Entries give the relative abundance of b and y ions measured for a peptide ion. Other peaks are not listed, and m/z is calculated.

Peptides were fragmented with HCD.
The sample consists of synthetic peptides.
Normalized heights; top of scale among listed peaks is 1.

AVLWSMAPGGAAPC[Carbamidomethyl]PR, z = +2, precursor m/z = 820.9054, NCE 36
882.425 1.00 y9+
1171.535 0.26 y12+
953.462 0.26 y10+
175.119 0.18 y1+
171.113 0.15 b2+
1084.503 0.15 y11+
529.255 0.10 y4+
272.172 0.10 y2+
284.197 0.09 b3+
785.372 0.09 y8+
1357.614 0.04 y13+
728.351 0.03 y7+
600.292 0.03 y5+

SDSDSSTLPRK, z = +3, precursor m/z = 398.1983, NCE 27
495.764 1.00 y9++
400.267 0.95 y3+
203.066 0.74 b2+
614.398 0.64 y5+
394.735 0.54 y7++
553.278 0.39 y10++
701.430 0.33 y6+
513.351 0.31 y4+
788.462 0.30 y7+
452.248 0.24 y8++
290.098 0.12 b3+
351.219 0.10 y6++
200.637 0.06 y3++
405.125 0.05 b4+
307.703 0.05 y5++
903.489 0.04 y8+
147.113 0.04 y1+
303.214 0.02 y2+
492.157 0.01 b5+
257.179 0.01 y4++

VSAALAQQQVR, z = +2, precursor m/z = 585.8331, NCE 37
729.400 1.00 y6+
842.484 0.50 y7+
658.363 0.40 y5+
913.521 0.29 y8+
984.559 0.22 y9+
530.305 0.20 y4+
258.145 0.18 b3+
175.119 0.17 y1+
1071.591 0.16 y10+
187.108 0.11 b2+
329.182 0.11 b4+
402.246 0.09 y3+
274.187 0.06 y2+
442.266 0.02 b5+
365.204 0.01 y6++
421.746 0.01 y7++
897.479 0.01 b9+
329.685 0.01 y5++

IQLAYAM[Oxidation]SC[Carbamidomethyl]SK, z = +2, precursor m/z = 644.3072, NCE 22
242.150 1.00 b2+
1046.464 0.94 y9+
933.380 0.52 y8+
862.343 0.44 y7+
355.234 0.36 b3+
699.280 0.26 y6+
426.271 0.20 b4+
587.765 0.14 y10++
628.243 0.09 y5+
523.736 0.09 y9++
589.334 0.07 b5+
481.208 0.07 y4+
660.372 0.03 b6+
394.175 0.02 y3+
234.145 0.02 y2+
431.675 0.02 y7++
807.407 0.02 b7+
147.113 0.02 y1+
1174.523 0.02 y10+
467.194 0.01 y8++
1054.470 0.01 b9+
1141.502 0.01 b10+
894.439 0.01 b8+

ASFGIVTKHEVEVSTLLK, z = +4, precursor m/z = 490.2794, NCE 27
600.680 1.00 y16+++
741.930 0.87 y13++
826.983 0.82 y15++
629.691 0.80 y17+++
551.658 0.36 y15+++
692.396 0.30 y12++
159.076 0.30 b2+
561.361 0.28 y5+
789.472 0.22 y7+
147.113 0.20 y1+
649.841 0.20 b12++
798.472 0.19 y14++
660.429 0.18 y6+
474.329 0.13 y4+
260.197 0.12 y2+
888.540 0.11 y8+
577.824 0.11 y10++
535.785 0.10 b10++
532.650 0.08 y14+++
1154.642 0.05 y10+
641.872 0.05 y11++
793.415 0.04 b15++
363.166 0.03 b4+
373.281 0.03 y3+

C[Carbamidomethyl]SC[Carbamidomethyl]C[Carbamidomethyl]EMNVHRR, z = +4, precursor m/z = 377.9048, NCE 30
406.719 1.00 y6++
341.199 0.65 y5++
175.119 0.33 y1+
471.240 0.28 y7++
408.101 0.23 b3+
248.070 0.20 b2+
284.177 0.18 y4++
568.131 0.05 b4+
234.643 0.05 y3++

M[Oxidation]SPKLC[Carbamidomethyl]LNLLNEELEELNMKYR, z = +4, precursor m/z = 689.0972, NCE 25
784.375 1.00 y12++
840.917 0.48 y13++
537.278 0.33 b9++
480.736 0.31 b8++
840.438 0.24 y20+++
727.353 0.19 y11++
846.421 0.18 b7+
897.459 0.18 y14++
960.464 0.14 b8+
235.075 0.14 b2+
662.832 0.14 y10++
954.480 0.10 y15++
1073.548 0.09 b9+
598.311 0.08 y9++
560.947 0.07 y13+++
593.820 0.06 b10++
423.714 0.05 b7++
367.172 0.05 b6++
824.445 0.04 y6+
869.449 0.04 y21+++
175.119 0.04 y1+
733.337 0.04 b6+
715.363 0.03 b12++
598.642 0.03 y14+++

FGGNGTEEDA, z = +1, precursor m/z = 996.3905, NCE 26
907.343 1.00 b9+
792.301 0.96 y8+
792.316 0.96 b8+
663.273 0.63 b7+
849.322 0.47 y9+

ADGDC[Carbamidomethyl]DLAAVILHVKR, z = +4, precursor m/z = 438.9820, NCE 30
468.311 1.00 y8++
503.830 0.95 y9++
539.341 0.79 y4+
652.425 0.78 y5+
383.258 0.65 y6++
432.793 0.64 y7++
634.177 0.62 b6+
765.509 0.45 y6+
326.716 0.40 y5++
270.174 0.31 y4++
402.282 0.25 y3+
175.119 0.23 y1+
187.071 0.17 b2+
359.120 0.17 b4+
747.261 0.14 b7+
560.372 0.12 y10++
303.214 0.12 y2+
864.578 0.11 y7+
519.150 0.09 b5+
617.885 0.07 y11++
935.615 0.05 y8+
244.093 0.04 b3+
697.900 0.04 y12++
818.299 0.03 b8+
1006.652 0.03 y9+
288.864 0.01 y7+++
312.543 0.01 y8+++

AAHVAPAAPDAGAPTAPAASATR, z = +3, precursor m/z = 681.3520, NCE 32
942.500 1.00 y10+
673.363 0.77 y7+
689.373 0.61 b8+
450.246 0.29 b5+
471.754 0.28 y10++
1100.548 0.23 b13+
744.400 0.19 y8+
515.259 0.19 b12++
845.448 0.14 y9+
451.230 0.14 b10++
379.209 0.14 b4+
337.185 0.12 y7++
618.336 0.11 b7+
486.749 0.10 b11++
1029.511 0.10 b12+
901.453 0.09 b10+
280.140 0.09 b3+
1070.559 0.08 y12+
505.273 0.06 y5+
576.310 0.06 y6+
175.119 0.05 y1+
372.704 0.05 y8++
550.778 0.04 b13++
434.236 0.04 y4+
972.490 0.03 b11+
677.341 0.02 y15++
345.190 0.02 b8++
1013.537 0.02 y11+
547.299 0.02 b6+
253.140 0.02 y5++
393.716 0.02 b9++
309.672 0.02 b7++

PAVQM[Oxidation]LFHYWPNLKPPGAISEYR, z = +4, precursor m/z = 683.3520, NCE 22
495.256 1.00 y9++
721.394 0.50 y13++
667.341 0.37 y5+
645.310 0.36 b10++
871.448 0.30 b14++
665.010 0.24 b17+++
854.770 0.23 y21+++
814.433 0.22 y14++
989.505 0.22 y9+
338.182 0.20 y2+
821.747 0.20 y20+++
807.400 0.19 b13++
552.271 0.19 b9++
613.652 0.15 b15+++
798.409 0.15 b21+++
470.739 0.15 b8++
656.344 0.13 b6+
750.858 0.13 b12++
895.965 0.12 y15++
892.452 0.12 y8+
169.097 0.10 b2+
803.412 0.09 b7+
643.332 0.09 y16+++
268.166 0.08 b3+
581.301 0.07 b14+++